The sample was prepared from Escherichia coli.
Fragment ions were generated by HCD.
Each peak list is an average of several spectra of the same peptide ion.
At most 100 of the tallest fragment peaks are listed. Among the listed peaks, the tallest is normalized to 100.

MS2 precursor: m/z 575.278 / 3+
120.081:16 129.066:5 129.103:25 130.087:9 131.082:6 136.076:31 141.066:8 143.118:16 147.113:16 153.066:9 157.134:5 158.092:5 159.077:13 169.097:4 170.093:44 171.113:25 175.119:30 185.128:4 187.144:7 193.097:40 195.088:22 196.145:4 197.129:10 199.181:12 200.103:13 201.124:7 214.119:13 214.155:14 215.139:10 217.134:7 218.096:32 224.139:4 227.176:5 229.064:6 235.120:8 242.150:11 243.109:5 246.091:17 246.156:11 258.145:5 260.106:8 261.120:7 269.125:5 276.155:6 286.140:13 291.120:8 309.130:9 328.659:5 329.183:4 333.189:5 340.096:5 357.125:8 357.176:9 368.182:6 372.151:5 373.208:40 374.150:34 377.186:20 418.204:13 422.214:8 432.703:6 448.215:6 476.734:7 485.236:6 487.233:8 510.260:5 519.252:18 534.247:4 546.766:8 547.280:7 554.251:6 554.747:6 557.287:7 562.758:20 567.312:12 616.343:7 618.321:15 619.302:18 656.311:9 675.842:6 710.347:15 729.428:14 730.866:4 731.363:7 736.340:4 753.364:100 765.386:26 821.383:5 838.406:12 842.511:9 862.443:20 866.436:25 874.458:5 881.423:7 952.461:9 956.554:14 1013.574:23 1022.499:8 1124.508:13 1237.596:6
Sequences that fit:
#1 NMQLLGDAQPHTGGER - very strong, 99%
Modified residues: none; Matched intensity: 37%; Bond coverage: 12 of 15; Protein's organism: Escherichia coli; Residues the ladder does not order: N1-M2, G13-E15
Annotated peaks: 158.09 is y(1)-NH3; 175.12 is y(1); 218.10 is a(2); 229.06 is b(2)-NH3; 246.09 is b(2); 286.14 is internal-LGD; 328.66 is y(6) 2+; 357.13 is b(3)-NH3; 357.18 is internal-LGDA; 368.18 is y(7)-H2O 2+; 372.15 is internal-GDAQ; 374.15 is b(3); 377.19 is y(7) 2+; 418.20 is y(4); 432.70 is y(8)-NH3 2+; 476.73 is y(9) 2+; 487.23 is b(4); 519.25 is y(5); 534.25 is y(10) 2+; 554.25 is y(11)-NH3 2+; 554.75 is y(11)-NH3 2+ isotope; 562.76 is y(11) 2+; 619.30 is y(12) 2+; 656.31 is y(6); 675.84 is y(13) 2+; 730.87 is y(14)-H2O 2+; 731.36 is y(14)-NH3 2+; 736.34 is y(7)-NH3; 753.36 is y(7); 881.42 is y(8); 952.46 is y(9); 1124.51 is y(11); 1237.60 is y(12)